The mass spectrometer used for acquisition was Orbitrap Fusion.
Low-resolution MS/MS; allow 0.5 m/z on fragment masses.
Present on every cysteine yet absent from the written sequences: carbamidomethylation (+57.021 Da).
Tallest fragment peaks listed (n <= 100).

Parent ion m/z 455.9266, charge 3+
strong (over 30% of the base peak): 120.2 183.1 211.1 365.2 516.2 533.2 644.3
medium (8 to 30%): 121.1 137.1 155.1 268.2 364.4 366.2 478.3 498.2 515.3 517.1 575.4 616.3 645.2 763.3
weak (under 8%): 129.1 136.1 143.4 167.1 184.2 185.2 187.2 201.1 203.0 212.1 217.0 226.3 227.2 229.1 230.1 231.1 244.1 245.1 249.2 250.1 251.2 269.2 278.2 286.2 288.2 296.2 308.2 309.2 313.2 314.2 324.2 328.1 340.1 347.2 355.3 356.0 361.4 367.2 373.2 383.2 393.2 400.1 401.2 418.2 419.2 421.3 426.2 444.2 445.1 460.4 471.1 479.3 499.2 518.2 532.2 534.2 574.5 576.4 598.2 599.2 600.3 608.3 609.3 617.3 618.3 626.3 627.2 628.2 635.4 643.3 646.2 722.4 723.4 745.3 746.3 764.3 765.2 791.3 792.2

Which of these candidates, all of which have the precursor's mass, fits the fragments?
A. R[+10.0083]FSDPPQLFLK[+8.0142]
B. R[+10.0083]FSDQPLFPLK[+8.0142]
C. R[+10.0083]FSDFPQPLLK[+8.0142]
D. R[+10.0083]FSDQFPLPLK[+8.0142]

Answer D: R[+10.0083]FSDQFPLPLK[+8.0142]. Matched b and y ions: 9 for A, 14 for B, 10 for C and 18 for D.

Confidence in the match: 0.99
Marked peaks: imm. F at 120.2, y1-H2O at 137.1, y1 at 155.1, y3^2 at 183.1, y2 at 268.2, a2 at 286.2, y5^2 at 288.2, b2-H2O at 296.2, b2 at 314.2, y3-H2O at 347.2, y3 at 365.2, y3 isotope at 366.2, a3 at 373.2, b3-H2O at 383.2, b3 at 401.2, y4 at 478.3, y4 isotope at 479.3, b4-H2O at 498.2, b4 at 516.2, b4 isotope at 517.1, y5 at 575.4, y5 isotope at 576.4, b5-H2O at 626.3, b5 at 644.3, b5 isotope at 645.2, y6 at 722.4, y6 isotope at 723.4, a6 at 763.3, b6 at 791.3, b6 isotope at 792.2